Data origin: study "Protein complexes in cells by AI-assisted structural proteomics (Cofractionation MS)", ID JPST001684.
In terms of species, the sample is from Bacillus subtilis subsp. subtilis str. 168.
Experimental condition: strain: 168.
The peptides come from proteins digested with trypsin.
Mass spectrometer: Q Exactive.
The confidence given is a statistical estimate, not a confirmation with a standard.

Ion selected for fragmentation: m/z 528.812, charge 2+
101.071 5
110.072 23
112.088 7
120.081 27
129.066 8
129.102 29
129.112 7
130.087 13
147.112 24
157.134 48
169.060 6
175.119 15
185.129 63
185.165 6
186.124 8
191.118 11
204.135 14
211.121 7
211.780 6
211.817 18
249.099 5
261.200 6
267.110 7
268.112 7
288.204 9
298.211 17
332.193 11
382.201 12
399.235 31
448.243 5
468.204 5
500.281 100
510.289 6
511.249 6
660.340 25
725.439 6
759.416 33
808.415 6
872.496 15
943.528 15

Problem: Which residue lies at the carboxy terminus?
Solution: That is lysine (K).

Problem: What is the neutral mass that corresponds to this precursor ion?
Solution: From (m/z − 1.00728) × 2 we get 1055.609 Da.

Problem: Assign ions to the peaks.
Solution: GA-CO internal at 101.071 | immonium R-NH3 at 112.088 | GA internal at 129.066 | y_1-H2O at 129.102 | immonium R at 129.112 | y_1-NH3 at 130.087 | y_1 at 147.112 | a_2 at 157.134 | b_2 at 185.129 | y_2-H2O at 186.124 | y_2 at 204.135 | b_3 at 298.211 | y_4 at 332.193 | y_7 at 660.340 | b_7 at 725.439 | y_8 at 759.416 | y_9 at 872.496 | y_10 at 943.528

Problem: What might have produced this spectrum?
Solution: {"IAIVGRN[Deamidated]GAGK": 0.95}

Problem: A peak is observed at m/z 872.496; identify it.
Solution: The identity of the m/z 872.496 peak is y_9: the last 9 residues (IVGRNGAGK), charge 1+.

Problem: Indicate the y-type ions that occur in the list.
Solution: y1, y2, y4, y7, y8, y9 and y10.

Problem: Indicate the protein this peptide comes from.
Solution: Putative ATP-binding protein YdiF (ydiF, O05519), residues 32 to 42.